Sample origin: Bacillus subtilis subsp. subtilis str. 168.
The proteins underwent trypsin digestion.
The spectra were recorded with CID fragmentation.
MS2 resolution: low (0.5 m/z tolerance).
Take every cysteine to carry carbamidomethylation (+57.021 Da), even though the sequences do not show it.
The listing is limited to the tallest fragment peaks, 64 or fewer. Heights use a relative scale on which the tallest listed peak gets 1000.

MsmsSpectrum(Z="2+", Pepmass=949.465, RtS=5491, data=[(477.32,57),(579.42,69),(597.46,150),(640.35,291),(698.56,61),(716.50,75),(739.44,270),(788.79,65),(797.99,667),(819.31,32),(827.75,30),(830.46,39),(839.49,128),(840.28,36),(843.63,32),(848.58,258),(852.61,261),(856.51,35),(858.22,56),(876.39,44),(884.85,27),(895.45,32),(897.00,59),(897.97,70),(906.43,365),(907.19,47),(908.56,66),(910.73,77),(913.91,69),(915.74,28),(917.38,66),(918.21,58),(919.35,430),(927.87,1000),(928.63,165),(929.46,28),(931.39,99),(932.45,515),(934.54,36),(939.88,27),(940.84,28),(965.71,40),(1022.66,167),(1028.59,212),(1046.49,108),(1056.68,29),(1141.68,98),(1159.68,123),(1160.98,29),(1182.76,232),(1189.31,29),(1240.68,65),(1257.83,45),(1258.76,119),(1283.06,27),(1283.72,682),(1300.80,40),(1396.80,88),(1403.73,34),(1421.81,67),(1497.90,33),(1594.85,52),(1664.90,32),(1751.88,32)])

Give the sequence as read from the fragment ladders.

From precursor m/z 949.465 and charge 2+, the neutral mass comes to 1896.915 Da.

With water plus a proton (19.018) as the starting point, the y ladder from the C-terminus reads:
y(n) 477.32: +458.30 = a gap, not read here
y(n) 640.35: +163.03 = Y
y(n) 739.44: +99.09 = V
y(n) 852.61: +113.17 = L/I
y(n) 965.71: +113.10 = L/I
y(n) 1022.66: +56.95 = G
y(n) 1182.76: +160.10 = C(+57.02)
y(n) 1283.72: +100.96 = T
y(n) 1396.80: +113.08 = L/I
y(n) 1497.90: +101.10 = T
y(n) 1594.85: +96.95 = P
Gap from the last y ion to MH+: 303.07 = maybe F + R, or M(+15.99) + R; order not shown

Here is the b series, read from the N-terminus and starting from a proton (1.007):
b(n) 716.50: +715.49 = a gap, not read here
b(n) 876.39: +159.89 = C(+57.02)
b(n) 1046.49: +170.10 = maybe A + V, or G + L/I; order not shown
b(n) 1159.68: +113.19 = L/I
b(n) 1258.76: +99.08 = V
b(n) 1421.81: +163.05 = Y
b(n) 1664.90: +243.09 = maybe D + K/Q, or E + N, or G + W, or R + S; order not shown
b(n) 1751.88: +86.98 = S
From the last b ion to the whole peptide (MH+, less water): 128.03 = K/Q

What the steps support is [gap 303.07]PTLTCGLLVY[gap 243.09]S(K/Q); they leave the rest open. L is written for L/I.

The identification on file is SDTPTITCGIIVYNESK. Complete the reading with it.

SDT accounts for the 303.07 gap (calc. 303.107).
NE accounts for the 243.09 gap (calc. 243.086).
Whole peptide: calculated 1896.914 Da, measured 1896.915.

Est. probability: 99%
Peaks accounted for: 477.32 [y(4)]; 640.35 [y(5)]; 739.44 [y(6)]; 852.61 [y(7)]; 965.71 [y(8)]; 1022.66 [y(9)]; 1182.76 [y(10)]; 1283.72 [y(11)]; 1396.80 [y(12)]; 1497.90 [y(13)]; 1594.85 [y(14)]; 797.99 [y(14)(2+)]; 848.58 [y(15)(2+)]; 906.43 [y(16)(2+)]; 716.50 [b(7)]; 876.39 [b(8)]; 1046.49 [b(10)]; 1159.68 [b(11)]; 1258.76 [b(12)]; 1421.81 [b(13)]; 1664.90 [b(15)]; 1751.88 [b(16)]; 839.49 [y(15)-H2O(2+)]; 597.46 [b(6)-H2O]; 698.56 [b(7)-H2O]; 1028.59 [b(10)-H2O]; 1141.68 [b(11)-H2O]; 1240.68 [b(12)-H2O]; 1403.73 [b(13)-H2O]